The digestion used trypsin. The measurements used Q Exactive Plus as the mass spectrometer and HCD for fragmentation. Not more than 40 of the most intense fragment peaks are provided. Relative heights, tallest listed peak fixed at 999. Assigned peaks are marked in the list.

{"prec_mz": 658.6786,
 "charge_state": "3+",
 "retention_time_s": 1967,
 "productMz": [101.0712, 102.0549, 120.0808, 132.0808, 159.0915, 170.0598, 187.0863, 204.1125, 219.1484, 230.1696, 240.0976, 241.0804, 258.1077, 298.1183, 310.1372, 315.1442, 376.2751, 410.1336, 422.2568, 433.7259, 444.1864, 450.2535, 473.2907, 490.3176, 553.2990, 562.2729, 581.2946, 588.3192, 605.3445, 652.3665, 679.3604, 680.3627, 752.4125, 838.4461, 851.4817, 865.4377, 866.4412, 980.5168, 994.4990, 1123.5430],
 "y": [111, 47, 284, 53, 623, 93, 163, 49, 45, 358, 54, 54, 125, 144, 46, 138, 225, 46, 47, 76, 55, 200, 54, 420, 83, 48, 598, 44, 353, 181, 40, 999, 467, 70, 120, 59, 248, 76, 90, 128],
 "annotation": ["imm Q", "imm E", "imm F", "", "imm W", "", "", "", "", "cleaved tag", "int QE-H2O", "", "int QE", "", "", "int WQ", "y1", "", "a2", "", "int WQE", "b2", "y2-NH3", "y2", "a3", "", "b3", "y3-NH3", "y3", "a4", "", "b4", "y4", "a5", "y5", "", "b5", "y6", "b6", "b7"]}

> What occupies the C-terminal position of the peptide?
That is lysine (K).

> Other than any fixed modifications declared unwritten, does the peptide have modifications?
Yes. Modification(s): a TMT 6/10/11-plex tag on the N-terminus and a TMT 6/10/11-plex tag on K12.

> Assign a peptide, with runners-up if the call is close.
(+229.16)-GYMVWQEVFDNK(+229.16) 0.99